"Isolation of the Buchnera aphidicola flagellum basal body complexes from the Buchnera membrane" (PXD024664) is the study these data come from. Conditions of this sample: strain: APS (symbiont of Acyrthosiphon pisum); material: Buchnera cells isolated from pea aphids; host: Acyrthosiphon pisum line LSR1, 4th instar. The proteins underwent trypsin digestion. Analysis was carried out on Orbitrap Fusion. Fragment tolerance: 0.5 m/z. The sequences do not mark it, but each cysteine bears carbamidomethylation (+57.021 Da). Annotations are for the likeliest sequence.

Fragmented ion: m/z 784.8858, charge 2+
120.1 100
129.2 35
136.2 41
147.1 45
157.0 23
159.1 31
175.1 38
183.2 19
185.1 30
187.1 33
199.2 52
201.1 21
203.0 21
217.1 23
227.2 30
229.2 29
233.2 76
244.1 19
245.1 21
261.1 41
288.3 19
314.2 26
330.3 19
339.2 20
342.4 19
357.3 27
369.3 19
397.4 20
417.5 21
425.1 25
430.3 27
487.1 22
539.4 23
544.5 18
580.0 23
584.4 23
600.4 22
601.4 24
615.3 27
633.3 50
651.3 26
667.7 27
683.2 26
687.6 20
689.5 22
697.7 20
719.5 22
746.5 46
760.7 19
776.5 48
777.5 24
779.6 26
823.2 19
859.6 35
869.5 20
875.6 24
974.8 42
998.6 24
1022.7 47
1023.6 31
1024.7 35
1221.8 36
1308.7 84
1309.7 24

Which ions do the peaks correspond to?
175.1 [y(1) +R], 633.3 [y(5)], 746.5 [y(6) +L], 859.6 [y(7) +L], 430.3 [y(7)++], 974.8 [y(8) +D], 1221.8 [y(10) +SC], 1308.7 [y(11) +S], 261.1 [b(2) +IF], 615.3 [y(5)-H2O], 330.3 [b(3)-H2O], 233.2 [a(2)], 417.5 [y(3) or b(4)-H2O], 120.1 [immonium F], 1309.7 [y(11) 13C]

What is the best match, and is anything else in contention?
* IFSSCDLLSEIER - secure, 99%

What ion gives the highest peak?
m/z 120.1 is due to immonium F, that is, the immonium ion of phenylalanine.

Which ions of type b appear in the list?
b2.

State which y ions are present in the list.
y1, y5, y6, y7, y8, y10 and y11.

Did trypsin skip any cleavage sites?
None were missed.